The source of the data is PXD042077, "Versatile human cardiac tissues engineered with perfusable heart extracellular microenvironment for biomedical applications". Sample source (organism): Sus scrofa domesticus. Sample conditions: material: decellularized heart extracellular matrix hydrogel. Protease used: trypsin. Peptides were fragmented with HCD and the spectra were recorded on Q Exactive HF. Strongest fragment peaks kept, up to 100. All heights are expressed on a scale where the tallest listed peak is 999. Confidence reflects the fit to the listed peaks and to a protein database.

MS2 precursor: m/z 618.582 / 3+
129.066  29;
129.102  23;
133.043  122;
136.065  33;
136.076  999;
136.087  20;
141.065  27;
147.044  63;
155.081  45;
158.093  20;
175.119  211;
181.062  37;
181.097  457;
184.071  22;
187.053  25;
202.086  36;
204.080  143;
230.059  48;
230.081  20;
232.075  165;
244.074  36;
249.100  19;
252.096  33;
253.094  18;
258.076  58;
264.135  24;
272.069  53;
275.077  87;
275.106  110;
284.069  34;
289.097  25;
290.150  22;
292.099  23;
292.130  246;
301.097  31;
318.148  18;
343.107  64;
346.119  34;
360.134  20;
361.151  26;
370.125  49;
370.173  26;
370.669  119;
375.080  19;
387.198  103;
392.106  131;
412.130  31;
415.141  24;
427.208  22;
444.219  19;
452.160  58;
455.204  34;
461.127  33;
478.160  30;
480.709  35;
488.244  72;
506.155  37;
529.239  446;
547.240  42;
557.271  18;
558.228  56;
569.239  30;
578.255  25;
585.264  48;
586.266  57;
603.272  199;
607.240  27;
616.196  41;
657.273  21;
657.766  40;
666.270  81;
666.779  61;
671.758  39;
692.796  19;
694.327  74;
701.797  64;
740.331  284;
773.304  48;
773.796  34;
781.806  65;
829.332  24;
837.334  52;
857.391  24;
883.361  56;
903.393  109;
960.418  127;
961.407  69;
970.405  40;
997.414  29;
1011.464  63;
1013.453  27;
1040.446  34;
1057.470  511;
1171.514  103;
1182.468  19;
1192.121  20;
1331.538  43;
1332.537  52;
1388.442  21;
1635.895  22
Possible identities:
#1 YQC[Carbamidomethyl]AC[Carbamidomethyl]NPGYHS[Formyl]TPDR (prob. 90%)
Chemical formula: C76H108N24O27S2 | Monoisotopic mass: 1852.7257 Da | Matched intensity: 68% | Bond coverage: 13 of 14 | Residues the ladder does not order: Y1-Q2
Peak labels: 133.043: Imm-C(cam) | 136.076: Imm-Y | 155.081: int PG | 158.093: y1-NH3+ | 175.119: y1+ | 204.080: int C[Carbamidomethyl]A-CO | 232.075: int C[Carbamidomethyl]A | 253.094: int HS[Formyl] | 264.135: a2+ | 275.106: b2-NH3+ | 289.097: int QC[Carbamidomethyl] | 290.150: y2+ | 292.130: b2+ | 346.119: int AC[Carbamidomethyl]N | 360.134: int QC[Carbamidomethyl]A | 370.173: y3-NH3+ | 370.669: y6++ | 387.198: y3+ | 392.106: int C[Carbamidomethyl]AC[Carbamidomethyl] | 452.160: b3+ | 455.204: int PGYH | 480.709: y8++ | 488.244: y4+ | 529.239: y9++ | 585.264: y5-H2O+ | 586.266: y10++ | 603.272: y5+ | 657.273: y11-H2O++ | 657.766: y11-NH3++ | 666.270: y11++ | 692.796: y12-H2O++ | 701.797: y12++ | 740.331: y6+ | 773.304: y13-NH3++ | 773.796: b13-H2O++ | 781.806: y13++ | 837.334: y14-NH3++ | 903.393: y7+ | 960.418: y8+ | 1040.446: y9-NH3+ | 1057.470: y9+ | 1171.514: y10+ | 1331.538: y11+ | 1332.537: y11+ isotope